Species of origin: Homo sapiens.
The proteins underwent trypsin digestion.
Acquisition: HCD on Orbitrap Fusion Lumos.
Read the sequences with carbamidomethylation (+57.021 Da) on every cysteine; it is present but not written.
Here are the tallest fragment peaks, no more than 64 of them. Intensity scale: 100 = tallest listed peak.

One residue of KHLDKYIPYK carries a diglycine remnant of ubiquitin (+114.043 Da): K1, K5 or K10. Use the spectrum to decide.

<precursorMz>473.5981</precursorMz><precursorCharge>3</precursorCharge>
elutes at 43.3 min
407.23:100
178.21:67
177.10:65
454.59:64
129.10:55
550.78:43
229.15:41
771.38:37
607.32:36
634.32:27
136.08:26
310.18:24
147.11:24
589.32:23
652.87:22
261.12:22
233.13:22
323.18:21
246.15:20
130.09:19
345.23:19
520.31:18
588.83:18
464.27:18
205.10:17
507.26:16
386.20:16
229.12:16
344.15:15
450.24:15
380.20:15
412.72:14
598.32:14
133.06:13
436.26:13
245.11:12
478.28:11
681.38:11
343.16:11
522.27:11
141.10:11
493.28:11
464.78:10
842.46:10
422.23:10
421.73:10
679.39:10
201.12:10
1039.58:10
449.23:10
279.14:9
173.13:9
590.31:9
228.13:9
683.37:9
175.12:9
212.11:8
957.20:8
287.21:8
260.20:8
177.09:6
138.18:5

Answer: K1 (K[GG]HLDKYIPYK). ion(s): b2 at 380.20, b3 at 493.28 and y9++ at 588.83 | fits: K1 | does not fit: K5. Looking at y1 at 147.11, y2 at 310.18 and y3 at 407.23, the match is with K1, not with K10.

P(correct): 0.99
Matched peaks: 147.11 -> y1, 310.18 -> y2, 407.23 -> y3, 520.31 -> y4, 683.37 -> y5, 1039.58 -> y8, 588.83 -> y9++, 380.20 -> b2, 493.28 -> b3, 450.24 -> b6++, 129.10 -> y1-H2O, 130.09 -> y1-NH3, 590.31 -> b4-H2O, 136.08 -> immonium Y, 589.32 -> y9++ isotope